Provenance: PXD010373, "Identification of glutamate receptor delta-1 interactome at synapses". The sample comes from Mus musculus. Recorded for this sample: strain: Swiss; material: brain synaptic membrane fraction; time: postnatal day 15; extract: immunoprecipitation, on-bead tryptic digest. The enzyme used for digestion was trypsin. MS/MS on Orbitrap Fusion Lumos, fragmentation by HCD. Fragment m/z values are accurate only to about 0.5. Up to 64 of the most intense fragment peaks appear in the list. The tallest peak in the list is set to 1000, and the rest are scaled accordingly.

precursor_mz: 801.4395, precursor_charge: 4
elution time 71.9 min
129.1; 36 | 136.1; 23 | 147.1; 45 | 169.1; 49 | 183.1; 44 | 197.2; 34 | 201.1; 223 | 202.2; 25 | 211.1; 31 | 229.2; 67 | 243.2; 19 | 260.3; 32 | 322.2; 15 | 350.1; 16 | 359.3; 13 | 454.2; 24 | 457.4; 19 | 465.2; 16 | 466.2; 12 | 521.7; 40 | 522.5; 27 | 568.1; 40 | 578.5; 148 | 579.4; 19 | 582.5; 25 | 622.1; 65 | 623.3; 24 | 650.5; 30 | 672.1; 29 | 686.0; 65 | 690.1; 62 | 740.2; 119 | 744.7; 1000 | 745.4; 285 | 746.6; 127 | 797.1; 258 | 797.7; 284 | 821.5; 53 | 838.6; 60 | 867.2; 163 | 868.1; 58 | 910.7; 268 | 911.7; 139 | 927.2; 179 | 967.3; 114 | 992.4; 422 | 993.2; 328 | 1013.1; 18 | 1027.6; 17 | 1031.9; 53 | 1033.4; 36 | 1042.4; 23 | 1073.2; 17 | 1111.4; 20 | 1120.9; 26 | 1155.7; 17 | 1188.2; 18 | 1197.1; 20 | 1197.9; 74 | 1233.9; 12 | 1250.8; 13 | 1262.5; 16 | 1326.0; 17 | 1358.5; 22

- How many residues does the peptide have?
  The peptide is 29 residues long.

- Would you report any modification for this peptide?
  Nope.

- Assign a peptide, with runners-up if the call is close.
  EVPVKEKPSFELSGALLEDTNTFRGVVIK
Match confidence: very high, 99%

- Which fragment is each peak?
  992.4 y27^3 | 910.7 y17^2 | 797.1 precursor-H2O^4 | 201.1 a2 | 927.2 y25^3 | 867.2 y16^2 | 578.5 y16^3 | 967.3 y18^2 | 229.2 b2 | 690.1 y12^2 | 838.6 y15^2 | 1031.9 y19^2 | 147.1 y1 | 568.1 y10^2 | 129.1 y1-H2O | 1033.4 y9 | 260.3 y2 | 211.1 b2-H2O | 454.2 b8^2 | 1197.1 y22^2

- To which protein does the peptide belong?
  Smad nuclear-interacting protein 1 (Snip1, Q8BIZ6), residues 204 to 232.

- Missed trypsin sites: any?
  Missed cleavage count: 2; located after K5 and R24.